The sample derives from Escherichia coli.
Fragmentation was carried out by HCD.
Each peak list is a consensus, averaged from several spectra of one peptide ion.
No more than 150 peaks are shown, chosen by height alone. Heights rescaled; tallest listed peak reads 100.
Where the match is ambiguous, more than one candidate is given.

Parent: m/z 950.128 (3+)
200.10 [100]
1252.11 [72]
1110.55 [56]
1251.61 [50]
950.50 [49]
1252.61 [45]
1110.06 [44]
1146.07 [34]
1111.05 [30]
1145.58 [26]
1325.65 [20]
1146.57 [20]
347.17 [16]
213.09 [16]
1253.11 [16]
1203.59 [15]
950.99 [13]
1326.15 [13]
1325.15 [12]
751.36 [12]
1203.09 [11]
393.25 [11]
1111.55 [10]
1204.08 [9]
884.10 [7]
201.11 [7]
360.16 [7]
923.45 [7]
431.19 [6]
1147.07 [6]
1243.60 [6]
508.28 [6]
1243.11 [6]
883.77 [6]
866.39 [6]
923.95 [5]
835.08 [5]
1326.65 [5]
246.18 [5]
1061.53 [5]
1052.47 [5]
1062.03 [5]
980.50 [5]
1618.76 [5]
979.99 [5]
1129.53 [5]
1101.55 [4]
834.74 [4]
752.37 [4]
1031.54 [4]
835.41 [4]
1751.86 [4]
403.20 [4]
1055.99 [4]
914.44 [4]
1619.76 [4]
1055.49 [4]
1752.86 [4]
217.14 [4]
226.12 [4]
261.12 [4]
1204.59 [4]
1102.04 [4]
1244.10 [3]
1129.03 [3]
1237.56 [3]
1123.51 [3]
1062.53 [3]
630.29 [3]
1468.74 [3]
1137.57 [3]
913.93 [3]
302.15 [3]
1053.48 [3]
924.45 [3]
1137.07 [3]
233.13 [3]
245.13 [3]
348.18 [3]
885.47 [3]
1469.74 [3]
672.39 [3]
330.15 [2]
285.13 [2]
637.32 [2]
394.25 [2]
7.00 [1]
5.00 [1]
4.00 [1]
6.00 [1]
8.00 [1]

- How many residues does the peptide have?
  Residues: 25.

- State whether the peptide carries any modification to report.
  The answer is no.

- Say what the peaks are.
  - 200.10: b2
- 201.11: b2 iso1
- 213.09: internal-PD
- 217.14: internal-FP-CO
- 233.13: internal-PY-CO
- 245.13: internal-FP
- 246.18: y2
- 261.12: internal-PY
- 330.15: b3-NH3
- 347.17: b3
- 348.18: b3 iso1
- 360.16: internal-FPD
- 393.25: y3
- 394.25: y3 iso1
- 431.19: internal-FPDA
- 508.28: y4
- 630.29: b6
- 637.32: y5
- 751.36: y6
- 752.37: y6 iso1
- 834.74: y22³⁺
- 835.08: y22³⁺ iso1
- 835.41: y22³⁺ iso2
- 866.39: y7
- 883.77: y23³⁺
- 884.10: y23³⁺ iso1
- 914.44: y16-H2O²⁺
- 923.45: y16²⁺
- 923.95: y16²⁺ iso1
- 924.45: y16²⁺ iso2
- 979.99: y17²⁺
- 980.50: y17²⁺ iso1
- 1052.47: y8
- 1053.48: y8 iso1
- 1061.53: y18²⁺
- 1062.03: y18²⁺ iso1
- 1062.53: y18²⁺ iso2
- 1101.55: y19-NH3²⁺
- 1102.04: y19-NH3²⁺ iso1
- 1110.06: y19²⁺
- 1110.55: y19²⁺ iso1
- 1111.05: y19²⁺ iso2
- 1111.55: y19²⁺ iso3
- 1123.51: y9
- 1137.07: y20-NH3²⁺
- 1137.57: y20-NH3²⁺ iso1
- 1145.58: y20²⁺
- 1146.07: y20²⁺ iso1
- 1146.57: y20²⁺ iso2
- 1147.07: y20²⁺ iso3
- 1203.09: y21²⁺
- 1203.59: y21²⁺ iso1
- 1204.08: y21²⁺ iso2
- 1204.59: y21²⁺ iso3
- 1237.56: y10
- 1243.11: y22-NH3²⁺
- 1243.60: y22-NH3²⁺ iso1
- 1244.10: y22-NH3²⁺ iso2
- 1251.61: y22²⁺
- 1252.11: y22²⁺ iso1
- 1252.61: y22²⁺ iso2
- 1253.11: y22²⁺ iso3
- 1325.15: y23²⁺
- 1325.65: y23²⁺ iso1
- 1326.15: y23²⁺ iso2
- 1326.65: y23²⁺ iso3
- 1618.76: y14
- 1619.76: y14 iso1

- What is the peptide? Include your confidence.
  - AQFPDAPYIARPGNINAWDNEDFVK, probability 99%